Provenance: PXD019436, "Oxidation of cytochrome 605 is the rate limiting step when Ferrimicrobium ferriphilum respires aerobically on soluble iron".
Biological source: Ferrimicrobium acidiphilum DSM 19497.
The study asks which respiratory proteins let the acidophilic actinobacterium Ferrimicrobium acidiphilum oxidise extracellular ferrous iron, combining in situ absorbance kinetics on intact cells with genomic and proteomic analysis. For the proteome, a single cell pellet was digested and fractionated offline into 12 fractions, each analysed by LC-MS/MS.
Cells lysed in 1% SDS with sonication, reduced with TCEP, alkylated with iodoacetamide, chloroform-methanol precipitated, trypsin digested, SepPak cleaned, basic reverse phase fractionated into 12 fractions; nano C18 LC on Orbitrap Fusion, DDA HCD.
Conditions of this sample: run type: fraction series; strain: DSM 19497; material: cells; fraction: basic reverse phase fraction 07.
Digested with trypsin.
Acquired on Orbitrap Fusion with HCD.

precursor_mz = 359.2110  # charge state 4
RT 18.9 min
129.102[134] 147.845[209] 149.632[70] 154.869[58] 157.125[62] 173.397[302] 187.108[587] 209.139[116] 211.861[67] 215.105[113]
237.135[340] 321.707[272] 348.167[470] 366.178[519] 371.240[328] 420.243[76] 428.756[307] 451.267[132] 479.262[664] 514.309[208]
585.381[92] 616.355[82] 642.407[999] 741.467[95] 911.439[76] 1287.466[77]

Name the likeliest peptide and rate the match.
HVEIVDVGKRPGK (very high, 99%)

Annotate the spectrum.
{"129.102": "y1-H2O", "187.108": "y2-NH3", "209.139": "a2", "215.105": "int VD", "237.135": "b2", "321.707": "y6++", "348.167": "b3-H2O", "366.178": "b3", "371.240": "y7++", "420.243": "y8-NH3++", "428.756": "y8++", "451.267": "a4", "479.262": "b4", "585.381": "y5", "642.407": "y6"}

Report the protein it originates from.
uroporphyrinogen-III C-methyltransferase (nasF, A0A0D8FYQ2), residues 49 to 61.

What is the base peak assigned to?
It is y6 at m/z 642.407: the last 6 residues (GKRPGK), charge 1+.

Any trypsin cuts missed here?
The chain stayed uncut after K9, which makes 1.